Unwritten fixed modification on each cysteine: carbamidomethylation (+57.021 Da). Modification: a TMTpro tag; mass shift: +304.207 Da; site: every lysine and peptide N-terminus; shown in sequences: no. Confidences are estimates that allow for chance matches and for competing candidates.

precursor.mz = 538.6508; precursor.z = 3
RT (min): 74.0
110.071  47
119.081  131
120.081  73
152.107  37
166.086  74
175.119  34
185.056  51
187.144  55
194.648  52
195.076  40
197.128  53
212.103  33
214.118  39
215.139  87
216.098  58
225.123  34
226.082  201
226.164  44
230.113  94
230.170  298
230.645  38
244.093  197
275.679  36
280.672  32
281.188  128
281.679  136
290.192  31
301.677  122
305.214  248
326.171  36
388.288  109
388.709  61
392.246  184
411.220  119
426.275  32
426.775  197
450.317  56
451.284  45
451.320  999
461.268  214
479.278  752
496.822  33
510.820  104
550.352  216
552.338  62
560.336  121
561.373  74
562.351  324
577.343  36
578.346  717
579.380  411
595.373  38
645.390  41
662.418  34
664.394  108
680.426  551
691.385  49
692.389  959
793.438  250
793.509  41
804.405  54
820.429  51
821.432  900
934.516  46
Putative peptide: SSVNELTQK
Certainty: 99%
PTMs: only the fixed ones | Formula: C57[13C]14H122N14[15N]4O23 | Calculated mass: 1612.9281 Da | Mass error: +1.5 ppm | Explained intensity: 78% | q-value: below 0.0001 | Protein match: Early endosome antigen 1 (EEA1, Q15075) | Position in protein: 295-303 | Taxon: Homo sapiens | Residues whose order the peaks leave open: none
Identified fragments:
110.071  47 = unknown
119.081  131 = unknown
120.081  73 = unknown
152.107  37 = unknown
166.086  74 = unknown
175.119  34 = unknown
185.056  51 = unknown
187.144  55 = internal LT-CO
194.648  52 = unknown
195.076  40 = unknown
197.128  53 = internal LT-H2O
212.103  33 = internal TQ-H2O
214.118  39 = internal VN
215.139  87 = internal LT
216.098  58 = internal NE-CO
225.123  34 = unknown
226.082  201 = internal NE-H2O
226.164  44 = y1(2+)
230.113  94 = internal TQ
230.170  298 = unknown
230.645  38 = unknown
244.093  197 = internal NE
275.679  36 = unknown
280.672  32 = unknown
281.188  128 = unknown
281.679  136 = y2-NH3(2+)
290.192  31 = y2(2+)
301.677  122 = unknown
305.214  248 = whole tag
326.171  36 = unknown
388.288  109 = unknown
388.709  61 = unknown
392.246  184 = b1
411.220  119 = unknown
426.275  32 = unknown
426.775  197 = unknown
450.317  56 = unknown
451.284  45 = a2
451.320  999 = y1
461.268  214 = b2-H2O
479.278  752 = b2
496.822  33 = unknown
510.820  104 = unknown
550.352  216 = a3
552.338  62 = unknown
560.336  121 = b3-H2O
561.373  74 = unknown
562.351  324 = y2-NH3
577.343  36 = unknown
578.346  717 = b3
579.380  411 = y2
595.373  38 = unknown
645.390  41 = unknown
662.418  34 = y3-H2O
664.394  108 = a4
680.426  551 = y3
691.385  49 = unknown
692.389  959 = b4
793.438  250 = a5
793.509  41 = y4
804.405  54 = b5-NH3
820.429  51 = unknown
821.432  900 = b5
934.516  46 = b6

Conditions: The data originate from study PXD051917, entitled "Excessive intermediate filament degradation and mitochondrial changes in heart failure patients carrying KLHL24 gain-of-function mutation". Taxon: Homo sapiens. The peptides result from digestion with trypsin. These are HCD spectra acquired on Orbitrap Exploris 480.